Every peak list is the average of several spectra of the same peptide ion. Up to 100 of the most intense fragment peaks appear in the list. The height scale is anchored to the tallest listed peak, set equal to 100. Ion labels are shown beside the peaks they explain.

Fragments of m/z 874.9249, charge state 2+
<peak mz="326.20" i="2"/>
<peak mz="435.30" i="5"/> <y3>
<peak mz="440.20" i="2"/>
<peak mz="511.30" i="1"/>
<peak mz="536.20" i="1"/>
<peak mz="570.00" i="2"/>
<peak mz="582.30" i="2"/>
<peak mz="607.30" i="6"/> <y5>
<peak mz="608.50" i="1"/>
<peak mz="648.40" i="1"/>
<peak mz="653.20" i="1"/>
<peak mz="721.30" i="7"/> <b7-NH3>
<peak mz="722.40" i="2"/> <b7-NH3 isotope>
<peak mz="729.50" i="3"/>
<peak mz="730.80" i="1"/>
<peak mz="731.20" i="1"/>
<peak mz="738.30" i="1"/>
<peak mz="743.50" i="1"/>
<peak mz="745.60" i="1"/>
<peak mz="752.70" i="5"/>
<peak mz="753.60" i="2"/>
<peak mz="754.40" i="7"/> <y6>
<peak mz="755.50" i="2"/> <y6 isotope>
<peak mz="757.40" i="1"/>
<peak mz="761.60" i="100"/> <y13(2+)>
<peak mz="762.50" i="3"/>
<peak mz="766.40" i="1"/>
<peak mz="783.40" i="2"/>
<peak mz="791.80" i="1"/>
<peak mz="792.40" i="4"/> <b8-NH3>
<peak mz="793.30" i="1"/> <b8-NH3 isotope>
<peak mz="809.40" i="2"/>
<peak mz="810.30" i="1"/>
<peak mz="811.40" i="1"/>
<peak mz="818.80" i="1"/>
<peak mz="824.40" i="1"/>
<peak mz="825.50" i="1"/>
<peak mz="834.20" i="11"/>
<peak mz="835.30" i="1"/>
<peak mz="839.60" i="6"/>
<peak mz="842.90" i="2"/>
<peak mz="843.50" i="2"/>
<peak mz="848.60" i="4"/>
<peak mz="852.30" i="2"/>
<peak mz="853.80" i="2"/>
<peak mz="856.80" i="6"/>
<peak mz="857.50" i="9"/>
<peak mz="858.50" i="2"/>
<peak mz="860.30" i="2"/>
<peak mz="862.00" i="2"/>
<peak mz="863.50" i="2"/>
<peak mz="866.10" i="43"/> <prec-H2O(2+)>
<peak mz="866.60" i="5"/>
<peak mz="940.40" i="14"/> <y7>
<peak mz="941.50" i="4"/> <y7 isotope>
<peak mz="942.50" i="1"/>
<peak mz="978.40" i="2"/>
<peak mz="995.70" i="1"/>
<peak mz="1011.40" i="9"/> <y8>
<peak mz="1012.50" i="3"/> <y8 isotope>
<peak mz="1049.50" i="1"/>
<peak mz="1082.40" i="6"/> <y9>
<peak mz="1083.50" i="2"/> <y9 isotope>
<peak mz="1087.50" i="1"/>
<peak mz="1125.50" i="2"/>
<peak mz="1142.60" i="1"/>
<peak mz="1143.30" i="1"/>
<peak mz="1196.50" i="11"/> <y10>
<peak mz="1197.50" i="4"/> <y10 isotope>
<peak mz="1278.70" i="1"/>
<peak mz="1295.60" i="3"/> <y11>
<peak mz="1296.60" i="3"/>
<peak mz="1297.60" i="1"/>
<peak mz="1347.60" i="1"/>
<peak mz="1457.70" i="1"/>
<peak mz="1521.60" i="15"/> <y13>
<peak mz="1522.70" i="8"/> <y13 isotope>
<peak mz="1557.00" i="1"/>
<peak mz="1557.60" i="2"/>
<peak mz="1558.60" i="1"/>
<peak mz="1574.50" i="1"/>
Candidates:
1. QVPEVNAAWM[Oxidation]GDFIR: very high
Elemental formula: C78H117N21O23S
Calculated mass: 1747.8352 Da
Matched intensity: 67%
Protein: Dihydrolipoyllysine-residue acetyltransferase component of pyruvate dehydrogenase complex, mitochondrial (lat1, O59816)

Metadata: The analysed material came from Schizosaccharomyces pombe. Fragment ions were generated by CID. Fragments were measured at unit resolution, so match them within 0.5 m/z.